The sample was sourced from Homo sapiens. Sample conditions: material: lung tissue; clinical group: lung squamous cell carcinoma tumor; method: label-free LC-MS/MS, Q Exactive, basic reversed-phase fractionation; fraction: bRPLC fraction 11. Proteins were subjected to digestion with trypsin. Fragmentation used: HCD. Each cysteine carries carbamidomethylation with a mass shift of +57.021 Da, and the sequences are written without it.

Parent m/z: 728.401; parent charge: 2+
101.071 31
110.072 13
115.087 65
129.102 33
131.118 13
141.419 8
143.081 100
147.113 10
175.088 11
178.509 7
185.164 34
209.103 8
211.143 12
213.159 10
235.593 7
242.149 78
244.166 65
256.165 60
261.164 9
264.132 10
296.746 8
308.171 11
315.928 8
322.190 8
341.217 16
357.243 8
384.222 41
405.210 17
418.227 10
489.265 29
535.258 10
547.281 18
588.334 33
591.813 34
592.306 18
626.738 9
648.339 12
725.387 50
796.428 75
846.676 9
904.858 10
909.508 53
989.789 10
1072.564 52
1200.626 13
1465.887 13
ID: [Carbamyl]-VIQYLAHVASSPK 99%
Mods: carbamylation on the N-terminus
Molecular formula: C66H106N18O19
Cleavages seen: 11 of 12
Protein match: Myosin-14 (MYH14, Q7Z406)
Position in protein: 211-223
Neutral mass: 1454.787 Da
Annotated peaks: 147.113 y1, 244.166 y2, 418.227 y4, 489.265 y5, 588.334 y6, 725.387 y7, 796.428 y8, 909.508 y9, 1072.564 y10, 1200.626 y11, 143.081 b1, 256.165 b2, 384.222 b3, 547.281 b4, 129.102 y1-H2O, 591.813 y11-H2O²⁺, 592.306 y11-NH3²⁺, 115.087 a1, 209.103 internal AH, 242.149 internal IQ, 308.171 internal AHV, 405.210 internal IQY, 101.071 immonium Q, 110.072 immonium H